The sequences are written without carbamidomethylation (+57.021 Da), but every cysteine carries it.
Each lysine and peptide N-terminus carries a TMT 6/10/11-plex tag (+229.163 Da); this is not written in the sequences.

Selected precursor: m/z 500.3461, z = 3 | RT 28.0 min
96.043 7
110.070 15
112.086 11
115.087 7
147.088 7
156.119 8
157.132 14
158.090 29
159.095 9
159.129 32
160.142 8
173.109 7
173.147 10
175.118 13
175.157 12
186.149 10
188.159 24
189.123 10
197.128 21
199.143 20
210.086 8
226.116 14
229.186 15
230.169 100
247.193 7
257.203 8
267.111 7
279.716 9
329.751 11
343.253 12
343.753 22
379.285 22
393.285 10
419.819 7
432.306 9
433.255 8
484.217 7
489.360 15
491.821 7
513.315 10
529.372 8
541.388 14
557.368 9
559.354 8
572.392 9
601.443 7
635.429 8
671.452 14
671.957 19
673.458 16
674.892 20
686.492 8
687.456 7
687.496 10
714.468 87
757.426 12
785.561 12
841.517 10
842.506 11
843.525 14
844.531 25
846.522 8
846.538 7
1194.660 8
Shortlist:
* KVVPQIK (45%)
* something unlisted (55%)
Precursor neutral mass: 1498.016 Da
Peaks accounted for: 489.360 is y2 | 714.468 is y4 | 686.492 is b2 | 343.753 is b2^2 | 785.561 is b3 | 393.285 is b3^2 | 230.169 is cleaved tag

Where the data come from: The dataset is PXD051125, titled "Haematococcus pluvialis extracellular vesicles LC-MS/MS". Sample details: organism: Haematococcus pluvialis; material: extracellular vesicles from culture medium; treatment: high light (350 µmol/m2/s) and sodium acetate (45 mM) stress; extract: exosome protein extraction kit, tryptic peptides; method: TMT labelling, HPLC fractionation, LC-MS/MS. For digestion, trypsin was used.